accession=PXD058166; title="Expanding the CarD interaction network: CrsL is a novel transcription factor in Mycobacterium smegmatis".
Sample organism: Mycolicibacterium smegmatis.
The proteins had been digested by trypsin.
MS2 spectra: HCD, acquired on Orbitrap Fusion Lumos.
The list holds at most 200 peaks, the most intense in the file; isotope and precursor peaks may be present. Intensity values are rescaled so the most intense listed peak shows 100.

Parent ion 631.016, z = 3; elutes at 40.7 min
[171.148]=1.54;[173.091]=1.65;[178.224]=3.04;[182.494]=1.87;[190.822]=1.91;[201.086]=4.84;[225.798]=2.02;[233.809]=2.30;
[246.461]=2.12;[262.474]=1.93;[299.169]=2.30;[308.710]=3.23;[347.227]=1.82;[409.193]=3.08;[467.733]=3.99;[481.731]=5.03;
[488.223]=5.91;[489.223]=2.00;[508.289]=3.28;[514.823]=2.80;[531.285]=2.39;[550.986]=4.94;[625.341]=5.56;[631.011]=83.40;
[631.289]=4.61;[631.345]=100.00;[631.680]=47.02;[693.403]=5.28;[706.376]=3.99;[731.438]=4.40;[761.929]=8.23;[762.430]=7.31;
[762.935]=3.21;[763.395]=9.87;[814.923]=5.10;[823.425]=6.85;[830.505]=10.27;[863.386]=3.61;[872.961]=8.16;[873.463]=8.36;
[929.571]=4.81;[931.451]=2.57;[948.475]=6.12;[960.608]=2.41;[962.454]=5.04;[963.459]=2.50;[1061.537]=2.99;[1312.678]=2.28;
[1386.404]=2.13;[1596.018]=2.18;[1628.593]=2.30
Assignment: (pyro)-QEKHDIEVVVDRLTVK, firm, 99%
Modifications: cyclisation to pyroglutamate on the N-terminus | Bond coverage: 11 of 15 | Organism: Mycolicibacterium smegmatis | Residues whose order the peaks leave open: Q1-E2, D5-E7, R12-L13
Annotation: 347.227 (y3 +TVK), 308.710 (y5 2+ +RL), 731.438 (y6 +D), 830.505 (y7 +V), 929.571 (y8 +V), 514.823 (y9 2+ +V), 693.403 (y12 2+ +DIE), 761.929 (y13 2+ +H), 508.289 (y13 3+), 550.986 (y14 3+ +K), 863.386 (b7), 962.454 (b8 +V), 481.731 (b8 2+), 823.425 (b14 2+), 872.961 (b15 2+ +V), 488.223 (b4-H2O), 625.341 (p-NH3 3+), 631.011 (p 3+), 489.223 (b4-H2O iso1), 631.345 (p 3+ iso1), 631.680 (p 3+ iso2), 762.430 (y13 2+ iso1), 762.935 (y13 2+ iso2), 873.463 (b15 2+ iso1), 963.459 (b8 iso1)